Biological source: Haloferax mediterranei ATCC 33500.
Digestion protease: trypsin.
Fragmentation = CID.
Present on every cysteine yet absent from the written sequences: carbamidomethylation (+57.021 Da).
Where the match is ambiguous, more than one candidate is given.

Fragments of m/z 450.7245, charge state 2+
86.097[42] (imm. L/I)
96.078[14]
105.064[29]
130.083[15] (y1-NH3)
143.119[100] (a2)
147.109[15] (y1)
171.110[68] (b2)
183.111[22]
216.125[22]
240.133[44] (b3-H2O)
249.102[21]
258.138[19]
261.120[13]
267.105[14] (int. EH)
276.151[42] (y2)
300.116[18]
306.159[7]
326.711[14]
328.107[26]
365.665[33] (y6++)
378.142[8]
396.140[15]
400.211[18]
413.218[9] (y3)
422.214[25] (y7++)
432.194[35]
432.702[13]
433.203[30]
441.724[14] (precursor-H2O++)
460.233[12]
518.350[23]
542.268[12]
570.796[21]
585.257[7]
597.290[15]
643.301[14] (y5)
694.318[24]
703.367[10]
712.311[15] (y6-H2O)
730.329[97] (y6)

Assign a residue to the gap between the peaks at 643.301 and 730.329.
The peaks are 87.028 apart, matching serine (S) with residue mass 87.032.

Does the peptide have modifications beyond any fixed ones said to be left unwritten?
No.

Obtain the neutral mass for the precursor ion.
Neutral mass: 899.434 Da; formula: (m/z − 1.00728) × 2.

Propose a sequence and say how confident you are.
GLSTEHEK [99%]

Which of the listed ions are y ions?
y1, y2, y3, y5, y6 and y7.